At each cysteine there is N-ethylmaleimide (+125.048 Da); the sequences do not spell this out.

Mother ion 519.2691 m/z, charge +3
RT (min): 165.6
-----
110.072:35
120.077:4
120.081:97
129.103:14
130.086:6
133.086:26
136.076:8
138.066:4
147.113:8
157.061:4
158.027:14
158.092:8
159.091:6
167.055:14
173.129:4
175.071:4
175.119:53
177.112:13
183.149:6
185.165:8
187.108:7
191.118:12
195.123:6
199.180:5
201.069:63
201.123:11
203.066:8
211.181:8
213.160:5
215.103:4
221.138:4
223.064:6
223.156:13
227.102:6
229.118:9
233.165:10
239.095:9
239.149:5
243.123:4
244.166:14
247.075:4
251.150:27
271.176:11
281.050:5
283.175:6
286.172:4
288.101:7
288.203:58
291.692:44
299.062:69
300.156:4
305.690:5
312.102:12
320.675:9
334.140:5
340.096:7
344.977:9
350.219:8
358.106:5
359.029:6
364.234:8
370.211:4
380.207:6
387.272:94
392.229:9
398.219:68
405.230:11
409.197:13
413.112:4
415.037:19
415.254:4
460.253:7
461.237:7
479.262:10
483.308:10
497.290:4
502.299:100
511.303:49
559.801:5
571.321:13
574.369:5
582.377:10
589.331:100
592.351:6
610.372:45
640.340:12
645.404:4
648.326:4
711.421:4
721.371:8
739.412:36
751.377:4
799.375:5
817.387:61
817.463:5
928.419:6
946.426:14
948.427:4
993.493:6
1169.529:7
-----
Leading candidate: FIHLVECSDVLR (0.99)
Modifications: only the fixed ones
Chemical formula: C70H110N18O20S
Calculated monoisotopic mass: 1554.7864 Da
Precursor error: -0.6 ppm
Matched intensity: 64%
Cleavages seen: 10 of 11
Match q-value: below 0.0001
Source protein: Pyridoxal-dependent decarboxylase domain-containing protein 1 (Dmel\CG1486, Q9VRG8)
Position in protein: 560-571
Protein's organism: Drosophila melanogaster
Order taken from the database: F1-I2
Fragment matches:
y4: 502.299
y5: 589.331
imm. F: 120.081
y3: 387.272
b3: 398.219
y6: 817.387
y2: 288.203
y1: 175.119
b4: 511.303
b5: 610.372
b6: 739.412
imm. H: 110.072
internal IH: 251.150
y7: 946.426
y6++: 409.197
y5-H2O: 571.321
internal IH-CO: 223.156
internal VE-CO: 201.123
y2-NH3: 271.176
a5: 582.377
a4: 483.308
a2: 233.165
internal HLVE: 479.262
internal VE: 229.118
internal LV-CO: 185.165
y1-NH3: 158.092
internal HLV: 350.219
internal SD: 203.066
internal IHL: 364.234
internal DV-CO: 187.108
b9: 1169.529
internal EC-H2O: 340.096
y7-H2O: 928.419
b3-H2O: 380.207
internal LV: 213.160
y6-H2O: 799.375
b5++: 305.690
internal EC: 358.106
y10++: 648.326
a6: 711.421
b6++: 370.211
internal DV: 215.103
internal SD-CO: 175.071

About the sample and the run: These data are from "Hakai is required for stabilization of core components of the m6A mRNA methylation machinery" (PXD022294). The sample material stems from Drosophila melanogaster. Recorded for this sample: strain: S2R+; material: cells; genotype: control knockdown (lacZ dsRNA). Proteolysis: trypsin. The mass spectrometer used was Q Exactive Plus, with HCD as the fragmentation method.